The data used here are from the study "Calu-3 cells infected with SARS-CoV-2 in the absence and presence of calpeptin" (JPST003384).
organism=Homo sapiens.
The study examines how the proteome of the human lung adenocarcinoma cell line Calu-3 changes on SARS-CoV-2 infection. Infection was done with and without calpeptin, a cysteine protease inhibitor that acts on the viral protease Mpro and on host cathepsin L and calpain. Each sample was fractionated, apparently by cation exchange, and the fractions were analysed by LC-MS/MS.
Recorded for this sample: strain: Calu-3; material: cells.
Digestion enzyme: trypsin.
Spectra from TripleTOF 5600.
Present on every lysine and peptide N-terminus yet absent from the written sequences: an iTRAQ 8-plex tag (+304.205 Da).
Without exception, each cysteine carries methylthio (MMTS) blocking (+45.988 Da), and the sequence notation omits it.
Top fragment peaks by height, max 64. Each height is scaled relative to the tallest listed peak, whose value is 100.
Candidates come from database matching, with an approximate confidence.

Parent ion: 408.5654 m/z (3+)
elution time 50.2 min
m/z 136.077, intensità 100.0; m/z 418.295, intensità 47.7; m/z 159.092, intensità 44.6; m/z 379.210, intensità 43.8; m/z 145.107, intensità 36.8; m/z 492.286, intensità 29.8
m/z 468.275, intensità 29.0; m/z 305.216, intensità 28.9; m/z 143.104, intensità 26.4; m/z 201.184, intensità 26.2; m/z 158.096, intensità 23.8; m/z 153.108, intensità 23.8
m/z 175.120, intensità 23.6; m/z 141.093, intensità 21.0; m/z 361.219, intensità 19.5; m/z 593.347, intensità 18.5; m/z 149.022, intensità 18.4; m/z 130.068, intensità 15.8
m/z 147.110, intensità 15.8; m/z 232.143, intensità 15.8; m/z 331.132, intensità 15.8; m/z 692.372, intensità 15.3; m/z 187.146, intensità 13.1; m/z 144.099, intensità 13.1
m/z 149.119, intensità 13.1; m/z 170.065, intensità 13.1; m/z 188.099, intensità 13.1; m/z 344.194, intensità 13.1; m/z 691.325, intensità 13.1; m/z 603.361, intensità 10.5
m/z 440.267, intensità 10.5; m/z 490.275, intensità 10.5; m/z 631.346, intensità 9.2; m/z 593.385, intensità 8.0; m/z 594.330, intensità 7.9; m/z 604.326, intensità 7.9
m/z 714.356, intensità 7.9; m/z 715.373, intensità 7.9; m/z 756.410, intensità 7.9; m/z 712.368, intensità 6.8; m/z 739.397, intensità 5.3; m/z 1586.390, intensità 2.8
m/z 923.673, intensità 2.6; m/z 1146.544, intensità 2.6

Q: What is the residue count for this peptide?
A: Peptide length = 7 residues.

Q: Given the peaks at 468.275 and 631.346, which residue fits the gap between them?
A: Observed difference: 163.071. Matching residue: tyrosine (Y). Residue mass: 163.063.

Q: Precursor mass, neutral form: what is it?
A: It comes to 1222.674 Da, via (m/z − 1.00728) × 3.

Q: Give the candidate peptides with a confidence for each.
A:
1) YYTLFGR 0.90

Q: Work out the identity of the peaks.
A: 175.12 is y1, 232.14 is y2, 379.21 is y3, 492.29 is y4, 593.35 is y5, 756.41 is y6, 468.28 is b1, 631.35 is b2, 158.10 is y1-NH3, 739.40 is y6-NH3, 603.36 is a2, 136.08 is immonium Y, 305.22 is whole tag

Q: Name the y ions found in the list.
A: y1, y2, y3, y4, y5 and y6.

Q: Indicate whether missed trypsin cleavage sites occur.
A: No missed cleavages.

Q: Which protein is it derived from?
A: Bifunctional glutamate/proline--tRNA ligase (EPRS1, P07814), residues 1504 to 1510.

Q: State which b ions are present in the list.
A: b1 and b2.